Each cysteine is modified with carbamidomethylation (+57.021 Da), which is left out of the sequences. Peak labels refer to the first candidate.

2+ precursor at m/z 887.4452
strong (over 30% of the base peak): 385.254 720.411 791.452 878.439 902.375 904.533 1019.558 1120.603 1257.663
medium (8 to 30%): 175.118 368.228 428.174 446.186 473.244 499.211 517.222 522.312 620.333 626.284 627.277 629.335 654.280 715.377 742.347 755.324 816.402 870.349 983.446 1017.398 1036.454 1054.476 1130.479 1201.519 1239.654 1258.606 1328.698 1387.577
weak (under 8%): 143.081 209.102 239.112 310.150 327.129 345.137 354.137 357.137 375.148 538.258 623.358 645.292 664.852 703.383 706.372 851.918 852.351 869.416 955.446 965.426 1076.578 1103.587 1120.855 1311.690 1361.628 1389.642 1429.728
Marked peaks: y1 +R = 175.118; y3 +PI = 385.254; y4 +H = 522.312; y5 +T = 623.358; y6 +P = 720.411; y7 +A = 791.452; y8 +L = 904.533; y9 +D = 1019.558; y10 +T = 1120.603; y11 +H = 1257.663; y11 2+ = 629.335; y12 +A = 1328.698; y12 2+ = 664.852; y13 2+ +T = 715.377; y15 2+ +SD = 816.402; y16 2+ +A = 851.918; b2 +AA = 143.081; b4 +SD = 345.137; b5 +T = 446.186; b6 +A = 517.222; b7 +H = 654.280; b8 +T = 755.324; b9 +D = 870.349; b10 +L = 983.446; b11 +A = 1054.476; b14 +PTH = 1389.642; y3-NH3 = 368.228; y6-NH3 = 703.383; y10-NH3 = 1103.587; y11-H2O = 1239.654; y11-H2O 2+ = 620.333; y13-H2O 2+ = 706.372; b4-H2O = 327.129; b5-H2O = 428.174; b6-H2O = 499.211; b9-H2O = 852.351; b10-H2O = 965.426; b11-H2O = 1036.454; a7 = 626.284; a10 = 955.446; a14 = 1361.628; precursor-H2O 2+ = 878.439; internal-AH = 209.102; internal-HT = 239.112; internal-TAH = 310.150; internal-HTD = 354.137; internal-ASDT = 375.148
Assignment: AASDTAHTDLAPTHPIR [99%]
Chemical formula: C75H120N24O26
Error: -2.7 ppm
Share of listed intensity explained: 79%
Bond coverage: 14 of 16
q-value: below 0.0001
Source protein: 14-3-3 protein epsilon (MEDL_53474, A0A8S3UF93)
Taxon: Mytilus edulis
Measured neutral mass: 1772.876 Da

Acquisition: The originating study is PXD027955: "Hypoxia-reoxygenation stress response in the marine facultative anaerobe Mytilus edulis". The sample comes from Mytilus edulis. The sample: material: digestive gland mitochondria; extract: phosphoprotein enrichment; treatment: hypoxia-reoxygenation (10 min anoxia, 15 min reoxygenation). Protein cleavage by trypsin. Analysis was carried out on Q Exactive.